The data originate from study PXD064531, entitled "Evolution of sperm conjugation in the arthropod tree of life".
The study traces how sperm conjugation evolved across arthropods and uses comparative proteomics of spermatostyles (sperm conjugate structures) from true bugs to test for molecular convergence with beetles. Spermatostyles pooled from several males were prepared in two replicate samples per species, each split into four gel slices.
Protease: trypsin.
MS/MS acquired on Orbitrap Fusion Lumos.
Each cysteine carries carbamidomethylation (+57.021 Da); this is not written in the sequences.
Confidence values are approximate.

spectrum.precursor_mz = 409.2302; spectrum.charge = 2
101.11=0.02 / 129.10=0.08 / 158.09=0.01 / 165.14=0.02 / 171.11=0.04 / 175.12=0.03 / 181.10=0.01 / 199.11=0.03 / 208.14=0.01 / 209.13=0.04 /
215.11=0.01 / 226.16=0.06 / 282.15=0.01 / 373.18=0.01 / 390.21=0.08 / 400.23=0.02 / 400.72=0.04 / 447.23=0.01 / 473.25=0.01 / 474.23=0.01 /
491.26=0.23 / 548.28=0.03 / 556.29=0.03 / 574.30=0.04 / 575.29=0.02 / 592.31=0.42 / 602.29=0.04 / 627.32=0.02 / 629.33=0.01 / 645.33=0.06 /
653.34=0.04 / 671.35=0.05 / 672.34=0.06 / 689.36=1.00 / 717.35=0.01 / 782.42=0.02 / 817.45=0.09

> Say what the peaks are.
- y7, 689.36
- y6, 592.31
- y5, 491.26
- precursor, 817.45
- y4, 390.21
- b2, 226.16
- y7-NH3, 672.34
- y7-H2O, 671.35
- y6-H2O, 574.30
- PT-CO internal, 171.11
- b2-NH3, 209.13
- precursor-NH3++, 400.72
- PT internal, 199.11
- y1, 175.12
- a1, 101.11
- precursor-H2O++, 400.23
- y4-NH3, 373.18
- y5-NH3, 474.23
- y1-NH3, 158.09
- PT-H2O internal, 181.10
- y5-H2O, 473.25
- b2-H2O, 208.14
- y2-NH3, 215.11

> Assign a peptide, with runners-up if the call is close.
KPTTGTGR, 99%